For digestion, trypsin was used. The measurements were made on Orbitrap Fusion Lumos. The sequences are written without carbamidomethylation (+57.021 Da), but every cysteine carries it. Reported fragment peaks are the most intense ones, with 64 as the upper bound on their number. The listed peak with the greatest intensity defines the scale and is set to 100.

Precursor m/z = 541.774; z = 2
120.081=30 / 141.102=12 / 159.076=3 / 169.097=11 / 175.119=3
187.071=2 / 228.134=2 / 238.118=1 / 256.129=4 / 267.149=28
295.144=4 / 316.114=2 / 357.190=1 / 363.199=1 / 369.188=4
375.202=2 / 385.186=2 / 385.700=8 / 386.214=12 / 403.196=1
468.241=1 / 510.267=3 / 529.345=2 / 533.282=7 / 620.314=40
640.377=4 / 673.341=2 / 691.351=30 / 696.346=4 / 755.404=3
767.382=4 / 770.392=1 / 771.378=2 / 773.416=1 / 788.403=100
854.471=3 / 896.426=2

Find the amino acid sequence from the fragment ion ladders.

At charge 2+, a precursor m/z of 541.774 gives a neutral mass of 1081.533 Da.

y ions read from the C-terminal end; the starting point is water plus a proton (19.018):
y1 175.119: +156.101 = R
y3 386.214: +211.095 = a gap consistent with N + P
y4 533.282: +147.068 = F
y5 620.314: +87.032 = S
y6 691.351: +71.037 = A
y7 788.403: +97.052 = P
Last y ion to MH+: 294.14 = maybe F + F

These steps get as far as {294.14}PASF{211.095}R, leaving the gaps open.

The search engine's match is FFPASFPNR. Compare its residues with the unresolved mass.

Gap 294.14 -> FF (294.137)
Gap 211.095 -> PN (211.096)
The peptide's calculated mass is 1081.535 Da.

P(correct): 0.99
Fragment annotation: 120.081 immonium F, 141.102 int PA-CO, 159.076 int AS, 169.097 int PA, 175.119 y1, 238.118 int PAS-H2O, 256.129 int PAS, 295.144 b2, 369.188 y3-NH3, 385.700 y7-H2O 2+, 386.214 y3, 403.196 int FPAS, 468.241 y8 2+, 533.282 y4, 620.314 y5, 673.341 y6-H2O, 691.351 y6, 770.392 y7-H2O, 771.378 y7-NH3, 788.403 y7